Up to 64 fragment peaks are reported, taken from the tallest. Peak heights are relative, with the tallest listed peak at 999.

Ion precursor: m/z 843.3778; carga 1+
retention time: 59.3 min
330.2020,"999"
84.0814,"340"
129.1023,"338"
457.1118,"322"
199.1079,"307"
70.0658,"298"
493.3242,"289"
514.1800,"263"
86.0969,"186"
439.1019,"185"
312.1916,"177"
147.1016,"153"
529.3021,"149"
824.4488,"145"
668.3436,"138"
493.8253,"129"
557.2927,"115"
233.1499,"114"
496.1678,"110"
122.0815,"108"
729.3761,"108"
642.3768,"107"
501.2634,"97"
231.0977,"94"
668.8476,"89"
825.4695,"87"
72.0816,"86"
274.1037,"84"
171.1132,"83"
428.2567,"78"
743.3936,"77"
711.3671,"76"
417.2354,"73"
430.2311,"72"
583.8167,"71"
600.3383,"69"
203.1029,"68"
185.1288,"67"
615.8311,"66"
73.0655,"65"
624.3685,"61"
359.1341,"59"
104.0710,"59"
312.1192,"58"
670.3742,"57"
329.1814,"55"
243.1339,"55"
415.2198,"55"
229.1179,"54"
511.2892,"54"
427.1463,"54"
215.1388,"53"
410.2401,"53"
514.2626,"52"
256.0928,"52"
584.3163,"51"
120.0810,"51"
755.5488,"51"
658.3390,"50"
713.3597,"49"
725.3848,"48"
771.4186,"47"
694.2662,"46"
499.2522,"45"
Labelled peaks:
70.0658	immonium P
86.0969	immonium L/I
215.1388	y2-H2O
233.1499	y2
256.0928	internal ADS-H2O
274.1037	internal ADS
312.1192	b3
312.1916	y3-H2O
330.2020	y3
417.2354	y4
427.1463	b4
496.1678	b5-H2O
514.1800	b5
694.2662	b7-H2O
Top hit: [Gln->pyro-Glu]-QEADSPTL
Estimated confidence: 90%
Chemical formula: C35H54N8O16 | Calculated monoisotopic mass: 842.3658 Da | Precursor mass error: +5.6 ppm | Intensity explained: 33% | Bonds covered: 4 of 7 | Taxon: Homo sapiens | Precursor neutral mass: 842.371 Da

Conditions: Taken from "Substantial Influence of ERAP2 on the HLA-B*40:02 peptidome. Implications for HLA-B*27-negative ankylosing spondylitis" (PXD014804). The biological source of the sample is Homo sapiens. Sample conditions: strain: HMy2.C1R transfected with HLA-B*40:02; material: B lymphoblastoid cells; extract: HLA class I-bound peptides (W6/32 immunoaffinity, acid elution). The peptides were analyzed without enzymatic digestion. Mass spectrometer Q Exactive, fragmentation HCD.